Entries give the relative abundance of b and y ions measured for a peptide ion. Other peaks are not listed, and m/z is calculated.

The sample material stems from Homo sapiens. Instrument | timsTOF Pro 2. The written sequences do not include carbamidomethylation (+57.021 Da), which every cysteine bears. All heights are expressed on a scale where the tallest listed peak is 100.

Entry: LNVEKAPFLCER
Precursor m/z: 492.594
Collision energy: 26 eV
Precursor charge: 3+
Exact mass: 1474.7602
m/z,Height,label
411.202,58,y6++
456.245,100,b4+
464.192,62,y3+
510.768,59,y8++
575.290,48,y9++
577.276,12,y4+
584.340,36,b5+
624.824,33,y10++
681.845,74,y11++
724.345,56,y5+
821.397,51,y6+
892.435,55,y7+
899.499,72,b8+
1149.572,44,y9+

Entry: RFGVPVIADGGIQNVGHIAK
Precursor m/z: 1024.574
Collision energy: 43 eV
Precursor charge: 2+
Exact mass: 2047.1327
m/z,Height,label
460.267,86,b4+
468.293,46,y4+
624.383,46,y6+
955.536,100,b9+
1093.611,33,y11+
1523.833,65,b15+
1580.854,17,b16+

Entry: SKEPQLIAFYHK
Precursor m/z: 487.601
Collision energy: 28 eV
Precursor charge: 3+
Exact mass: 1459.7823
m/z,Height,label
284.172,55,y2+
345.177,47,b3+
447.235,75,y3+
570.288,86,b5+
594.303,100,y4+
665.341,90,y5+
683.372,24,b6+
778.425,59,y6+

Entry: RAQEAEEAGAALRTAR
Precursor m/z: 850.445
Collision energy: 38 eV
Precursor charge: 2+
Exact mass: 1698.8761
m/z,Height,label
485.247,34,b4+
685.326,12,b6+
885.406,100,b8+
1015.564,25,y10+
1525.772,52,b15+

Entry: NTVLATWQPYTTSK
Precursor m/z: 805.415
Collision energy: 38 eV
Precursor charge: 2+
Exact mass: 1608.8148
m/z,Height,label
216.098,100,b2+
315.166,75,b3+
335.193,10,y3+
428.250,71,b4+
436.240,50,y4+
499.287,10,b5+
696.356,73,y6+
824.415,25,y7+
914.473,27,b8+
1010.494,28,y8+
1111.542,47,y9+
1182.579,63,y10+
1295.663,50,y11+
1394.731,12,y12+
1495.779,47,y13+

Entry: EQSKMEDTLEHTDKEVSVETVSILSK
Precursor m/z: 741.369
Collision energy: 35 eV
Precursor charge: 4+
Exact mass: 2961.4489
m/z,Height,label
347.229,31,y3+
460.313,64,y4+
475.200,86,b8++
531.806,80,y10++
547.345,31,y5+
604.276,68,b5+
646.413,34,y6+
715.317,100,b12++
747.461,72,y7+
772.830,14,b13++
817.946,47,y15++
836.878,69,b14++
848.345,51,b7+
876.504,16,y8+
975.572,58,y9+
994.449,49,b17++
1043.984,16,b18++
1058.063,65,y19++
1062.604,35,y10+
1108.505,51,b19++
1429.626,74,b12+

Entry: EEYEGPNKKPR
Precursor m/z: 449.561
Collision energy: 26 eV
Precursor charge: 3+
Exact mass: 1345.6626
m/z,Height,label
272.172,9,y2+
321.706,10,y5++
370.232,9,y6++
398.743,100,y7++
400.267,33,y3+
463.264,63,y8++
528.362,30,y4+
544.796,66,y9++
609.317,18,y10++
642.405,4,y5+
739.457,11,y6+
796.479,16,y7+
925.521,4,y8+